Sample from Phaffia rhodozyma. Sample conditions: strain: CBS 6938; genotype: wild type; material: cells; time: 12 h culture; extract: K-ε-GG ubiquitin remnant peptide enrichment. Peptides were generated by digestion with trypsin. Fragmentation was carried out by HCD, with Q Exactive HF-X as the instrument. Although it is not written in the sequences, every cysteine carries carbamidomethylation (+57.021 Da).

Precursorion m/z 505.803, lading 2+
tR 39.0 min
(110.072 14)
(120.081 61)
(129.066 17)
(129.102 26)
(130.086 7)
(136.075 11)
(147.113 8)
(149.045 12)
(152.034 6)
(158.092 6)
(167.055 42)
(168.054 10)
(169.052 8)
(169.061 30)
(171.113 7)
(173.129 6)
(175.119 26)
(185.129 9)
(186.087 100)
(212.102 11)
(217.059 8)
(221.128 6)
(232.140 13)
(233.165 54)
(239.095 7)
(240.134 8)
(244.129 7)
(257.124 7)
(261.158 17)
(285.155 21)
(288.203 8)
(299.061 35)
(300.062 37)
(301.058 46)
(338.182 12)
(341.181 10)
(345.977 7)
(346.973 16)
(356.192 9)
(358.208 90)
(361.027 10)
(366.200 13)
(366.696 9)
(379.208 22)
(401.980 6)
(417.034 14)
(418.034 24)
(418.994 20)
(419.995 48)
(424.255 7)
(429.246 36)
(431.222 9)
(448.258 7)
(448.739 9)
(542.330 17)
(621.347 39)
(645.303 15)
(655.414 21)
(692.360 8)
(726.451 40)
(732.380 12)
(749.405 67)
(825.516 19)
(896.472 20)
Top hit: GQVALIAPNK 99%
Modifications: none
Share of listed intensity explained: 36%
Cleavages seen: 8 of 9
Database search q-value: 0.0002
Organism: Phaffia rhodozyma
Annotated peaks:
y1: 147.113
y2: 261.158
y3: 358.208
y4: 429.246
y5: 542.330
y6: 655.414
y7: 726.451
y8: 825.516
b2: 186.087
b3: 285.155
b4: 356.192
y1-18: 129.102
y1-17: 130.086
y2-17: 244.129
y3-17: 341.181
b2-17: 169.061
b4-18: 338.182
a2: 158.092